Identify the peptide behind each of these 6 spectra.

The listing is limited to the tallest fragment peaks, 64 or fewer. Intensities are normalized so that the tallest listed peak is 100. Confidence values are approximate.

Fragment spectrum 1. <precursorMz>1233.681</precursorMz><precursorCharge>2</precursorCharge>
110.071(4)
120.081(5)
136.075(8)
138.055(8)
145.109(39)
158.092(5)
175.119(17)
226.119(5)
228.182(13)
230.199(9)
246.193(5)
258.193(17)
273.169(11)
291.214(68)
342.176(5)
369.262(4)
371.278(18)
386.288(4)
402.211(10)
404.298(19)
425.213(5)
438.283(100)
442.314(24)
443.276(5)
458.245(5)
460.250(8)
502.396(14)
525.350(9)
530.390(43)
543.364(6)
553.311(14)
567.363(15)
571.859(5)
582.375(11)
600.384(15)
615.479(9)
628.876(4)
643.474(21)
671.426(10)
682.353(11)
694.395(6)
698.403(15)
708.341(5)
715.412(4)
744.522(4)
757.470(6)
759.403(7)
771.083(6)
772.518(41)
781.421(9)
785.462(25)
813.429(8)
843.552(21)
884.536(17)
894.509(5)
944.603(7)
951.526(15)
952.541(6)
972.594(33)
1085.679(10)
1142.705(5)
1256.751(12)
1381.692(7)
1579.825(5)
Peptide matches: {"[iTRAQ4plex]-LK[iTRAQ4plex]LEAELGNMQGLVEDFK[iTRAQ4plex]": "99%"}
Mods: an iTRAQ 4-plex tag on the N-terminus, an iTRAQ 4-plex tag on K2 and an iTRAQ 4-plex tag on K18
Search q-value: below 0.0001
Protein: Keratin, type II cytoskeletal 8 (Krt8, P11679)
Neutral mass: 2465.347 Da
Identified fragments: 120.081 (Imm-F), 145.109 (intact tag), 230.199 (a1), 258.193 (b1), 291.214 (y1), 386.288 (int K[iTRAQ4plex]L), 438.283 (y2), 502.396 (a2), 530.390 (b2), 553.311 (y3), 615.479 (a3), 628.876 (b9++), 643.474 (b3), 682.353 (y4), 694.395 (b10++), 744.522 (a4), 772.518 (b4), 781.421 (y5), 843.552 (b5), 894.509 (y6), 944.603 (a6), 951.526 (y7), 972.594 (b6), 1085.679 (b7), 1142.705 (b8), 1256.751 (b9), 1381.692 (y11)

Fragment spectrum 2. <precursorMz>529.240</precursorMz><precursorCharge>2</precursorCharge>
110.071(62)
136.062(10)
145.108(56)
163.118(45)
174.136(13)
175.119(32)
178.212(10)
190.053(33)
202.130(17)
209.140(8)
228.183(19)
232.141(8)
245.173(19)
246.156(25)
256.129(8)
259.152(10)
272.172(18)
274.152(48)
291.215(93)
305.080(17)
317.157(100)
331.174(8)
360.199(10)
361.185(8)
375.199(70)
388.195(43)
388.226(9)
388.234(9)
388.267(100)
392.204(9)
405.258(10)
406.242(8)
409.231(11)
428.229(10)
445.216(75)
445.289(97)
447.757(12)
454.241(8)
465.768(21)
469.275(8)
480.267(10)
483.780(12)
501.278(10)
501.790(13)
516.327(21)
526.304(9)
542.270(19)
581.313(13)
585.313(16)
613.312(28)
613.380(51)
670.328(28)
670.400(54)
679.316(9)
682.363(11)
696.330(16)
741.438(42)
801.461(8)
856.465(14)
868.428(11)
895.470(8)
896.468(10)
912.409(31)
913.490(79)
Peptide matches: {"[Acetyl]-M[Oxidation]DATTAPHR": "90%"}
Mods: acetylation on the N-terminus and oxidation on M1
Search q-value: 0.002
Protein: Adenylate kinase 8 (Ak8, Q32M07)
Neutral mass: 1056.465 Da
Identified fragments: 110.071 (Imm-H), 175.119 (y1), 190.053 (b1), 305.080 (b2), 392.204 (y3-NH3), 409.231 (y3), 480.267 (y4), 581.313 (y5), 682.363 (y6), 868.428 (y8)

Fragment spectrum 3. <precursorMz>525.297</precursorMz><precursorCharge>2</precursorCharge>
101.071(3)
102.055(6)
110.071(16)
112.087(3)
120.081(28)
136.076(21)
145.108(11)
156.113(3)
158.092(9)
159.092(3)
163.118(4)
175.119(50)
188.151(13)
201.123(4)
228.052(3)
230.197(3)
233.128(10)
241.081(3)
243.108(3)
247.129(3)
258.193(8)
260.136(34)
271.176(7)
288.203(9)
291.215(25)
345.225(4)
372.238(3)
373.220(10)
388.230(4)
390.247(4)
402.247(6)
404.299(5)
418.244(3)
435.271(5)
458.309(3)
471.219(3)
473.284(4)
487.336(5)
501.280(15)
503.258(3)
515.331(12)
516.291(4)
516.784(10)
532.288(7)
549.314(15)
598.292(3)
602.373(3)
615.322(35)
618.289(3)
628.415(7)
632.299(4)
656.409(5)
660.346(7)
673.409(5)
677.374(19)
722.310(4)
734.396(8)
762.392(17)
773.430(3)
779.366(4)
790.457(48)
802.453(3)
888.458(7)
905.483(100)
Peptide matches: {"[iTRAQ4plex]-DLQNFLR": "99%"}
Mods: an iTRAQ 4-plex tag on the N-terminus
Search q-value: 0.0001
Neutral mass: 1048.579 Da
Identified fragments: 101.071 (Imm-Q), 112.087 (Imm-R-NH3), 120.081 (Imm-F), 145.108 (intact tag), 158.092 (y1-NH3), 175.119 (y1), 243.108 (int QN), 260.136 (b1), 271.176 (y2-NH3), 288.203 (y2), 345.225 (a2), 373.220 (b2), 418.244 (y3-NH3), 435.271 (y3), 473.284 (a3), 501.280 (b3), 503.258 (int LQNF), 516.291 (prec-H2O++), 516.784 (prec-NH3++), 532.288 (y4-NH3), 549.314 (y4), 598.292 (b4-NH3), 615.322 (b4), 660.346 (y5-NH3), 677.374 (y5), 734.396 (a5), 762.392 (b5), 773.430 (y6-NH3), 790.457 (y6)

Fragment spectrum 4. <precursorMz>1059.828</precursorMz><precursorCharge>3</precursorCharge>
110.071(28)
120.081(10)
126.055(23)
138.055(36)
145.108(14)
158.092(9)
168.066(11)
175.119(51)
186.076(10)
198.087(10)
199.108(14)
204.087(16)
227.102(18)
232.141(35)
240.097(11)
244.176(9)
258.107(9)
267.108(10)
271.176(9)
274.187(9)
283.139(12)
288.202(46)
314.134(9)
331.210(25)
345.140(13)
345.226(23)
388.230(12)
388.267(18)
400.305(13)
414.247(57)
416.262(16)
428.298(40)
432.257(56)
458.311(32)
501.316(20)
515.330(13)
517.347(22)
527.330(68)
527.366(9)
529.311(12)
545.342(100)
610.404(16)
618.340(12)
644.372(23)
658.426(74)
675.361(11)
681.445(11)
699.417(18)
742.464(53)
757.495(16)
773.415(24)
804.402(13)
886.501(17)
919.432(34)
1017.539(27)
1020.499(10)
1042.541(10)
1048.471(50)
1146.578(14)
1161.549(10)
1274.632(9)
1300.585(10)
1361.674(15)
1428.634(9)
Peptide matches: {"[iTRAQ4plex]-SILC[Carbamidomethyl]GEDEIAEDNPESQEMLEEQLVR": "99%"}
Mods: an iTRAQ 4-plex tag on the N-terminus and carbamidomethylation on C4
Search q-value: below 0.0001
Protein: Exportin-5 (Xpo5, Q924C1)
Neutral mass: 3176.462 Da
Identified fragments: 145.108 (intact tag), 158.092 (y1-NH3), 175.119 (y1), 232.141 (b1), 274.187 (y2), 314.134 (int PES), 345.140 (int ESQ), 345.226 (b2), 458.311 (b3), 515.330 (y4), 618.340 (b4), 644.372 (y5), 675.361 (b5), 773.415 (y6), 804.402 (b6), 886.501 (y7), 919.432 (b7), 1017.539 (y8), 1048.471 (b8), 1146.578 (y9), 1161.549 (b9), 1274.632 (y10), 1361.674 (y11)

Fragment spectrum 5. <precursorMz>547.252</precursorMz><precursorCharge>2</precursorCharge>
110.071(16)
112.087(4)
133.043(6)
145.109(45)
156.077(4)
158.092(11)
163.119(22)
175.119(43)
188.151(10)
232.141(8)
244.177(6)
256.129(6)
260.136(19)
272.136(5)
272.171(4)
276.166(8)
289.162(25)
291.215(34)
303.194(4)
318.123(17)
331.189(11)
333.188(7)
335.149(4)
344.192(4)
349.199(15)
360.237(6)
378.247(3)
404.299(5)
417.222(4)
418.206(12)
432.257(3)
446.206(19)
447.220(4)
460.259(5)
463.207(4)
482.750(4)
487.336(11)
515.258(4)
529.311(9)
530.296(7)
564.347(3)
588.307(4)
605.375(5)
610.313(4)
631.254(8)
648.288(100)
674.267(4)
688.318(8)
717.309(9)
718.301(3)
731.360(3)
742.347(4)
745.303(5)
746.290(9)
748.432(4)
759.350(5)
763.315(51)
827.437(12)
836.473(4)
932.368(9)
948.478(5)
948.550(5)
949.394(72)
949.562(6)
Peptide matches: {"[iTRAQ4plex]-TC[Carbamidomethyl]PQQC[Carbamidomethyl]R": "90%"}
Mods: an iTRAQ 4-plex tag on the N-terminus, carbamidomethylation on C2 and carbamidomethylation on C6
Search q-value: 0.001
Protein: Chromobox 7 (Cbx7, F6WJA6)
Neutral mass: 1092.489 Da
Identified fragments: 112.087 (Imm-R-NH3), 133.043 (Imm-C(cam)), 145.109 (intact tag), 158.092 (y1-NH3), 175.119 (y1), 318.123 (y2-NH3), 335.149 (y2), 463.207 (y3), 688.318 (y5), 731.360 (a5), 759.350 (b5)

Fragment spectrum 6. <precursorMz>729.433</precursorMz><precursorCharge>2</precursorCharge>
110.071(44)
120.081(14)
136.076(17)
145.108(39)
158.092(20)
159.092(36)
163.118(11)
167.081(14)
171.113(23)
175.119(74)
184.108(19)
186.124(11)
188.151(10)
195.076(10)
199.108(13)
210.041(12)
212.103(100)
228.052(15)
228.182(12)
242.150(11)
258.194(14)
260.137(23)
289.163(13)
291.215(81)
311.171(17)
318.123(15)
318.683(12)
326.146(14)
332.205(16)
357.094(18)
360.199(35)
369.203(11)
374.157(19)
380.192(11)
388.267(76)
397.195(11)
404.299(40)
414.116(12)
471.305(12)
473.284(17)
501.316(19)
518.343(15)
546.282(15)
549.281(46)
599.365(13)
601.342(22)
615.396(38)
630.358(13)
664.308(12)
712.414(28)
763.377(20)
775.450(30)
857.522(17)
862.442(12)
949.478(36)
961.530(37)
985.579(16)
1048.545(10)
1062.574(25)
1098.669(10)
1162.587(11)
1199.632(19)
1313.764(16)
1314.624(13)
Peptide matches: {"[iTRAQ4plex]-GSALQLQLSQLR": "90%"}
Mods: an iTRAQ 4-plex tag on the N-terminus
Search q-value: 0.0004
Protein: RUN and FYVE domain-containing protein 1 (Rufy1, Q8BIJ7)
Neutral mass: 1456.851 Da
Identified fragments: 145.108 (intact tag), 158.092 (y1-NH3), 175.119 (y1), 289.163 (b2), 332.205 (a3), 360.199 (b3), 473.284 (b4), 601.342 (b5), 857.522 (y7), 985.579 (y8), 1098.669 (y9)

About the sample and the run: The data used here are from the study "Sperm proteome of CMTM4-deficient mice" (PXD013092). The analysed material came from Mus musculus. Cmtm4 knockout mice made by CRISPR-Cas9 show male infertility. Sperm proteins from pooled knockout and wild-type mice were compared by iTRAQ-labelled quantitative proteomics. Sample conditions: material: sperm; itraq mix: Cmtm4 knockout and wild type. Proteolytic enzyme: trypsin. The peptides were measured on Q Exactive.